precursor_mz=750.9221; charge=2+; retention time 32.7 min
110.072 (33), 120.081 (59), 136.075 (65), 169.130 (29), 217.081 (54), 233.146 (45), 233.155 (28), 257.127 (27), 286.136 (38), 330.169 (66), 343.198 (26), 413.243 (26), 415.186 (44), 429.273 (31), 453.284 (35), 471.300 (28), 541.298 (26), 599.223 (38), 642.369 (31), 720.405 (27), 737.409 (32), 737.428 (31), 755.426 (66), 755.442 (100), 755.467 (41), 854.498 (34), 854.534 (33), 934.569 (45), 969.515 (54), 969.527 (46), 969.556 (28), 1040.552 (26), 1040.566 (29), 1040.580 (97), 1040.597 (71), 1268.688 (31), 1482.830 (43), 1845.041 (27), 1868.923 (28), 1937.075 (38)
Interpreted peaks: y2 at 233.146 | b4 at 413.243 | b6 at 541.298 | b7 at 642.369 | b8 at 755.442 | b9 at 854.498 | b10 at 969.527 | b11 at 1040.580 | b13 at 1268.688 | y3-H2O at 330.169 | b8-H2O at 737.428 | int VDA at 286.136 | int GATI at 343.198
Putative peptide: GNIKGATIVDALDTL
Probability: 0.99
Mods: none; Formula: C65H113N17O23; Monoisotopic mass: 1499.8195 Da; Precursor error: +6.7 ppm; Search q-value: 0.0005; Source protein: Mannosyl-oligosaccharide 1,2-alpha-mannosidase IA (MAN1A1, P33908); Measured neutral mass: 1499.830 Da; Residues whose order the peaks leave open: G1-K4, G5-A6, L12-D13, T14-L15

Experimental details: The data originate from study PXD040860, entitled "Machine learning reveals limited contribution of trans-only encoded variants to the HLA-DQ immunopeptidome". Sample source (organism): Homo sapiens. Sample conditions: run type: fraction series; strain: IHW09090; material: HLA-homozygous B lymphoblastoid cells; medium: RPMI with 15% fetal bovine serum and sodium pyruvate; extract: HLA-DQ-bound peptides (SPVL3 antibody affinity eluate); fraction: RP-HPLC fraction 25. No protease step here; the peptides were measured undigested. The mass spectrometer was TripleTOF 5600.